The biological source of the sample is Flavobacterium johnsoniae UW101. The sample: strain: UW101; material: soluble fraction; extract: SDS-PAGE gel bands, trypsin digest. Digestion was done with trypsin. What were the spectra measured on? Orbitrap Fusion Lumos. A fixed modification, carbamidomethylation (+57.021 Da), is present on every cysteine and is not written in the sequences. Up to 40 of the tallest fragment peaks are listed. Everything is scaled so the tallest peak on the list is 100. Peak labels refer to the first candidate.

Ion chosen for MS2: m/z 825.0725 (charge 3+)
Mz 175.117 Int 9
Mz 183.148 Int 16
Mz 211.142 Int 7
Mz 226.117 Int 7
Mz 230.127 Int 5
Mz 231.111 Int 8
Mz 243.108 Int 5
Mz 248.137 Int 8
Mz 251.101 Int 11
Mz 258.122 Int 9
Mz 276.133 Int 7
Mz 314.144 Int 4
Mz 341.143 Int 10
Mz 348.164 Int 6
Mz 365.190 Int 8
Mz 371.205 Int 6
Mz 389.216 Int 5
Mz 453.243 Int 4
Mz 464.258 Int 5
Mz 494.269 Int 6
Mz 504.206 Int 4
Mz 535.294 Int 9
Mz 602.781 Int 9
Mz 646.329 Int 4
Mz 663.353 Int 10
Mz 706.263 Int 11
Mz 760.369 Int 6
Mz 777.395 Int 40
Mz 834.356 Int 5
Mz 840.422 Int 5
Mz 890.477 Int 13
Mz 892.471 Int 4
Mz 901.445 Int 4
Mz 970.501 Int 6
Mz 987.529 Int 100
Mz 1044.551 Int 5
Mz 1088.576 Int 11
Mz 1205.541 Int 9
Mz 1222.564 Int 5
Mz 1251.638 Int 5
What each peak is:
y1: 175.12
int. PI-CO: 183.15
int. PI: 211.14
int. PQ: 226.12
int. NQ: 243.11
a2: 248.14
int. YS: 251.10
b2-H2O: 258.12
b2: 276.13
int. NQA: 314.14
int. PQD: 341.14
y2-NH3: 348.16
y2: 365.19
b3-H2O: 371.21
b3: 389.22
int. PINQ: 453.24
y3: 464.26
y8²⁺: 494.27
int. PQDY: 504.21
y4: 535.29
b10-H2O²⁺: 602.78
y5-NH3: 646.33
y5: 663.35
int. PQDYSD: 706.26
y6-NH3: 760.37
y6: 777.40
b7-NH3: 840.42
y7: 890.48
y8-NH3: 970.50
y8: 987.53
y9: 1088.58
b10-NH3: 1205.54
b10: 1222.56
y10: 1251.64
Top candidate: QFIKPQDYSDYTPINQAVW(+3.99)R
Posterior probability: 90%
Precursor error: -4.7 ppm
Bonds covered: 12 of 19
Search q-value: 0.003
Protein's organism: Flavobacterium johnsoniae
Precursor neutral mass: 2472.196 Da